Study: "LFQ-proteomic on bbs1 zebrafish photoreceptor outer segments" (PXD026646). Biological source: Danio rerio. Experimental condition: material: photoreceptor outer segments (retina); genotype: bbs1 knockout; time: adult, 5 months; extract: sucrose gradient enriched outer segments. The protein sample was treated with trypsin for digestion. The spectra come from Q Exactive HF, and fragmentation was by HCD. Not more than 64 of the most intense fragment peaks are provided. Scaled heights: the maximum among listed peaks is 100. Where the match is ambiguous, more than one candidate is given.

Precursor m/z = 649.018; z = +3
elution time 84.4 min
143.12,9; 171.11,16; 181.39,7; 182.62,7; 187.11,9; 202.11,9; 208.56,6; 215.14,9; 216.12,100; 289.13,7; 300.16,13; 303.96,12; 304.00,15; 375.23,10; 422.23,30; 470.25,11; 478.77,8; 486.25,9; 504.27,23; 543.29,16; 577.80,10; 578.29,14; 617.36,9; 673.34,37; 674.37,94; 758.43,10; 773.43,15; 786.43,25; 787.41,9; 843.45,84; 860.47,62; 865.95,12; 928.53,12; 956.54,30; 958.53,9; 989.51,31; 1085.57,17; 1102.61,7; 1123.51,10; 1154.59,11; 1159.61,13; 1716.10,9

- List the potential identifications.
  RPFTGNLGLESVGIELDK
Confidence: firm

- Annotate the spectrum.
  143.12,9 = int(LG-CO); 171.11,16 = int(LG); 181.39,7 = unassigned; 182.62,7 = unassigned; 187.11,9 = int(SV); 202.11,9 = unassigned; 208.56,6 = unassigned; 215.14,9 = unassigned; 216.12,100 = unassigned; 289.13,7 = unassigned; 300.16,13 = int(GLE); 303.96,12 = unassigned; 304.00,15 = unassigned; 375.23,10 = y(3)+; 422.23,30 = b(8)++; 470.25,11 = b(9)-NH3++; 478.77,8 = b(9)++; 486.25,9 = y(4)-H2O+; 504.27,23 = y(4)+; 543.29,16 = b(10)++; 577.80,10 = b(11)-H2O++; 578.29,14 = b(11)-NH3++; 617.36,9 = y(5)+; 673.34,37 = b(6)+; 674.37,94 = y(6)+; 758.43,10 = a(7)+; 773.43,15 = y(7)+; 786.43,25 = b(7)+; 787.41,9 = unassigned; 843.45,84 = b(8)+; 860.47,62 = y(8)+; 865.95,12 = unassigned; 928.53,12 = a(9)+; 956.54,30 = b(9)+; 958.53,9 = unassigned; 989.51,31 = y(9)+; 1085.57,17 = b(10)+; 1102.61,7 = y(10)+; 1123.51,10 = unassigned; 1154.59,11 = b(11)-H2O+; 1159.61,13 = y(11)+; 1716.10,9 = unassigned

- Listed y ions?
  y3, y4, y5, y6, y7, y8, y9, y10 and y11.

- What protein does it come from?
  Dihydrolipoyl dehydrogenase (dldh, Q803L1), residues 314 to 331.